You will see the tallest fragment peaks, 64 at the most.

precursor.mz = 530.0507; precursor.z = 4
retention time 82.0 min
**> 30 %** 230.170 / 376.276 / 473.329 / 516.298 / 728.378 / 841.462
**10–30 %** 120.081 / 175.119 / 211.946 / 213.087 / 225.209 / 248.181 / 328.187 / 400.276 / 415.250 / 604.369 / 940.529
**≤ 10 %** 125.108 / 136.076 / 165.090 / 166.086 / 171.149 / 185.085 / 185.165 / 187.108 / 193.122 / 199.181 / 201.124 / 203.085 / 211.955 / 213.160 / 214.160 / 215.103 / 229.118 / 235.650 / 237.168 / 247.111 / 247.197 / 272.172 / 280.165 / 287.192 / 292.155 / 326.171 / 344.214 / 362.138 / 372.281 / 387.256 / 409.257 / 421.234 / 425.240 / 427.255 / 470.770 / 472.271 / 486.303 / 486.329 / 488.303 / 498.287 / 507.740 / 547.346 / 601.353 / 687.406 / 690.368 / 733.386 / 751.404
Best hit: [TMT6plex]-NATPDLVVLDVM[Oxidation]MPK[TMT6plex]
Probability: 0.98
Competing matches: nothing close
Mods: a TMT 6/10/11-plex tag on the N-terminus, oxidation on M12 and a TMT 6/10/11-plex tag on K15
Molecular formula: C88[13C]8H163N19[15N]2O27S2
Calculated monoisotopic mass: 2116.1678 Da
Intensity explained: 64%
Measured neutral mass: 2116.174 Da
Order taken from the database: P4-D5, V8-V11
Peak assignments: 473.329 [y2] | 728.378 [b5] | 230.170 [intact tag] | 376.276 [y1] | 516.298 [b3] | 841.462 [b6] | 415.250 [b2] | 328.187 [internal-DLV] | 604.369 [y3] | 213.087 [internal-PD] | 940.529 [b7] | 237.168 [y2^2] | 344.214 [b1] | 213.160 [internal-LV] | 362.138 [internal-DVM[Oxidation]] | 185.165 [internal-LV-CO] | 387.256 [a2] | 427.255 [internal-DLVV] | 326.171 [internal-PDL] | 687.406 [y4-CH4SO] | 229.118 [internal-DL] | 751.404 [y4] | 247.111 [internal-VM[Oxidation]] | 187.108 [internal-DV-CO] | 488.303 [a3] | 215.103 [internal-DV] | 498.287 [b3-H2O] | 201.124 [internal-DL-CO] | 425.240 [internal-PDLV]

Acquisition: Organism: Synechococcus elongatus PCC 7942 = FACHB-805. Sample conditions: strain: PCC 7942; method: TMT labelling, nanoLC-MS/MS Q Exactive HF-X, HCD DDA; mixed conditions: uninduced, 2 h induced, 4 h induced degron system (3 replicates each). The enzyme used for digestion was trypsin.